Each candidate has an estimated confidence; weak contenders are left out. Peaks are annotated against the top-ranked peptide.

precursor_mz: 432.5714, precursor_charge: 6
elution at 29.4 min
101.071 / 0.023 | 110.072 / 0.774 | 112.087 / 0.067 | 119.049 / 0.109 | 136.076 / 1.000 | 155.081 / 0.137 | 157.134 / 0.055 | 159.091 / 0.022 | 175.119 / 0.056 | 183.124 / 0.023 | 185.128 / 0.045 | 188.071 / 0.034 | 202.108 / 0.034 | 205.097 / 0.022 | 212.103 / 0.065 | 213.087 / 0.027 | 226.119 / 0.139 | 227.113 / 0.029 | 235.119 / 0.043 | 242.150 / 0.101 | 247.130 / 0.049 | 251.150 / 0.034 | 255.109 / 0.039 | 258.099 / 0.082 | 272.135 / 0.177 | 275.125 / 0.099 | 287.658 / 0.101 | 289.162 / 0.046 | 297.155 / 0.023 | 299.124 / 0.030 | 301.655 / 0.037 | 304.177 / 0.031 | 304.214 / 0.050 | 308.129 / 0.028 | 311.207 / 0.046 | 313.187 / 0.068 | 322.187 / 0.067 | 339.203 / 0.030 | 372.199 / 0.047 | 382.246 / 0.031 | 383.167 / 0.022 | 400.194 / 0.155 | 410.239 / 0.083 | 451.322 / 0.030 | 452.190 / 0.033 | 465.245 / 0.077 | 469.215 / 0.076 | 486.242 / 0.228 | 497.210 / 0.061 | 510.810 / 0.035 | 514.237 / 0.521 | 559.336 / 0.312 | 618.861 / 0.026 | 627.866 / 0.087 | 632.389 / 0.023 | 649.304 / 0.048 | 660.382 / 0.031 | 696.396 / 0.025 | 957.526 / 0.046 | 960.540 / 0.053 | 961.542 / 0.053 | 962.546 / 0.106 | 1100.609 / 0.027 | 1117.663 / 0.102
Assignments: 175.119: y1; 304.214: y2²⁺; 510.810: y6²⁺; 1117.663: y7; 559.336: y7²⁺; 627.866: y8²⁺; 696.396: y9²⁺; 272.135: b2; 400.194: b3; 514.237: b4; 618.861: y8-H2O²⁺; 255.109: b2-NH3; 383.167: b3-NH3; 497.210: b4-NH3; 372.199: a3; 486.242: a4; 155.081: int. PG; 157.134: int. AI-CO; 185.128: int. AI; 212.103: int. PN; 226.119: int. PGA; 235.119: int. HP; 242.150: int. GAI; 247.130: int. HH-CO; 251.150: int. IH; 275.125: int. HH; 313.187: int. GAIA; 322.187: int. AIH; 339.203: int. PGAI; 410.239: int. PGAIA; 101.071: imm(Q); 110.072: imm(H); 112.087: imm(R-NH3); 136.076: imm(Y)
Call: RDQNYPGAIAIHHPNVAEK[+304.2071]R
Confidence in the match: 0.90
Modifications: a TMTpro tag on K19 | Elemental formula: C107[13C]7H181N35[15N]2O32 | Share of listed intensity explained: 78% | Cleavages seen: 9 of 19 | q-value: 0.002 | Protein: Protease 1 (P15636) | Protein positions: 342-361 | Taxon: Achromobacter lyticus | Neutral mass: 2589.385 Da

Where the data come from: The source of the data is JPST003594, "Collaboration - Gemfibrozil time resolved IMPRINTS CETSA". The biological source of the sample is Homo sapiens. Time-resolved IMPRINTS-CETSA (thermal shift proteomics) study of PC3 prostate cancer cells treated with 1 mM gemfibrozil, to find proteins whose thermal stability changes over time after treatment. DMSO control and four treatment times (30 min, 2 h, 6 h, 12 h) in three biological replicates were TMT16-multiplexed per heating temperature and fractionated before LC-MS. Recorded for this sample: strain: PC3; fraction: 7. The peptides come from proteins digested with trypsin. Tandem mass spectra were obtained on Q Exactive by means of HCD fragmentation.